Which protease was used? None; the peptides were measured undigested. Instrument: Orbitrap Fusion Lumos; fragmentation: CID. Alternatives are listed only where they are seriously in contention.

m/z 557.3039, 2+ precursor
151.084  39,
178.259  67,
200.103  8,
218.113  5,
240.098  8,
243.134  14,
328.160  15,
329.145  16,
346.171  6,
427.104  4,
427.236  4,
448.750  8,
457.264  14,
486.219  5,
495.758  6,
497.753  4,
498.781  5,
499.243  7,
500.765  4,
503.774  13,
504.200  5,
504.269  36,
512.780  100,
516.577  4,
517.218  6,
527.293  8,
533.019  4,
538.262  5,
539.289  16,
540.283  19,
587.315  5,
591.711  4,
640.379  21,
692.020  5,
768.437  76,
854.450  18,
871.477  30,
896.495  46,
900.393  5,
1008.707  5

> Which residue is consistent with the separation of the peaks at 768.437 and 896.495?
Difference 128.058, in line with glutamine (Q) (residue mass 128.059).

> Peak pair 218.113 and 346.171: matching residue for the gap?
For a gap of 128.058, the match is glutamine (Q), with residue mass 128.059.

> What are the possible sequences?
IEQRLQQQA [firm]

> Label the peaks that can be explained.
200.103 (y2-H2O), 218.113 (y2), 243.134 (b2), 328.160 (y3-H2O), 329.145 (y3-NH3), 346.171 (y3), 448.750 (b7++), 500.765 (y8++), 503.774 (b8-H2O++), 504.269 (b8-NH3++), 512.780 (b8++), 527.293 (b4), 587.315 (y5), 640.379 (b5), 768.437 (b6), 854.450 (y7-NH3), 871.477 (y7), 896.495 (b7)

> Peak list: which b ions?
b2, b4, b5, b6, b7 and b8.

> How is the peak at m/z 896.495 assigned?
m/z 896.495, ion b7, the first 7 residues (IEQRLQQ), charge 1+.